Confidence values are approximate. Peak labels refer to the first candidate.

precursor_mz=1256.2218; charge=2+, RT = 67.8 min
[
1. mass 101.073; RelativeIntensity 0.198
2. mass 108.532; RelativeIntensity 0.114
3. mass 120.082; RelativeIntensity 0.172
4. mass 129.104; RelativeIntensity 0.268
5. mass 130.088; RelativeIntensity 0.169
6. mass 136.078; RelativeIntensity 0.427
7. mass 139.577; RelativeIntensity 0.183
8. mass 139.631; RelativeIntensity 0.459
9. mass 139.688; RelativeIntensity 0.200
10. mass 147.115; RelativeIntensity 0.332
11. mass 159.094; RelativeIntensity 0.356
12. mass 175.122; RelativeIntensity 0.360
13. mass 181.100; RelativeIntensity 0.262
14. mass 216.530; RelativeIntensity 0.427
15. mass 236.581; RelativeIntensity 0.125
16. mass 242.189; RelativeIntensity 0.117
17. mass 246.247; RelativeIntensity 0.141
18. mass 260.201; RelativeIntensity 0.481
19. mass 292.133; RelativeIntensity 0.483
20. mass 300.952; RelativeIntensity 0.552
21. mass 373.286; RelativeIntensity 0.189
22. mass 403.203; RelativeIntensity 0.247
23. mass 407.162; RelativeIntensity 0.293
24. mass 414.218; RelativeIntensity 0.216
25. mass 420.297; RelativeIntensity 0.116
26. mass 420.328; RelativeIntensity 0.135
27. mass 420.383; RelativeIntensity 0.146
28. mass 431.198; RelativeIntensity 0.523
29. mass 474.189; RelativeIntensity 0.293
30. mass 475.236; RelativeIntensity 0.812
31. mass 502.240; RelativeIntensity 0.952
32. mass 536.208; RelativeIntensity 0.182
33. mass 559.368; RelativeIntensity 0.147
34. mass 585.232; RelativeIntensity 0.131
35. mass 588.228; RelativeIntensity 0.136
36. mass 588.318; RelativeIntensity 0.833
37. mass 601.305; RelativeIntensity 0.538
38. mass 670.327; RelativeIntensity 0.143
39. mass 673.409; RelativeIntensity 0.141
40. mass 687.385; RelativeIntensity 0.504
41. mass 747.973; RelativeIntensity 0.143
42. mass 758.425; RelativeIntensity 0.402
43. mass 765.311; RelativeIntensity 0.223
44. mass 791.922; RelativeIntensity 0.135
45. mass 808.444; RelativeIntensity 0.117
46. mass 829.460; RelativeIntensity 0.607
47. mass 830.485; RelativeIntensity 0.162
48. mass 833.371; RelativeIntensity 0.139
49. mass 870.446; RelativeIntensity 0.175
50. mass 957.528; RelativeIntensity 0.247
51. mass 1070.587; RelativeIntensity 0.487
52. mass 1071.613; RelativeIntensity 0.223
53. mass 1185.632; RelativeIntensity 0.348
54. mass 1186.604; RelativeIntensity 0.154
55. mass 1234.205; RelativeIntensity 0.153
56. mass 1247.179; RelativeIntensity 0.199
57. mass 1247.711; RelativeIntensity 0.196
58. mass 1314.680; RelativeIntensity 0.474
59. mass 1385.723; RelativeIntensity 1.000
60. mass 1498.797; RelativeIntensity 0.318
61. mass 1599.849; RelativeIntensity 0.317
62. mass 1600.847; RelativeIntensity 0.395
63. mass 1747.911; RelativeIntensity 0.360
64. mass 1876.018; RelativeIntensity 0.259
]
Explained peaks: 147.115 y1; 260.201 y2; 373.286 y3; 559.368 y4; 673.409 y5; 747.973 y13^2; 431.198 b4; 502.240 b5; 601.305 b6; 129.104 y1-H2O; 130.088 y1-NH3; 242.189 y2-H2O; 670.327 b7-H2O; 870.446 b9-H2O; 403.203 a4; 1247.711 p-NH3^2; 414.218 int. NWI; 101.073 imm(Q); 120.082 imm(F); 159.094 imm(W)
Matches:
1. [Gln->pyro-Glu]-QTAFAVSTVEVRPVLTGVNWILK - good, 90%
Calculated mass: 2510.3897 Da
Precursor mass error: +15.7 ppm
Intensity explained: 29%
Measured neutral mass: 2510.429 Da
Probably co-isolated: YQDETGAFTIAEDLQAAVINADR (2+, m/z 1256.12): 175.122 y1; 292.133 b2; 407.162 b3; 475.236 y4; 536.208 b4; 588.318 y5; 687.385 y6; 758.425 y7; 765.311 b7; 829.460 y8; 957.528 y9; 1185.632 y11; 1314.680 y12; 1385.723 y13; 1498.797 y14; 1599.849 y15

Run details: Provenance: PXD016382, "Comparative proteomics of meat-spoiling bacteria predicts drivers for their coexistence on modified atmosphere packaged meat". Experimental condition: material: bacterial cells; medium: meat simulation medium; time: exponential growth phase. The protease here was trypsin. These are HCD spectra acquired on Q Exactive HF-X.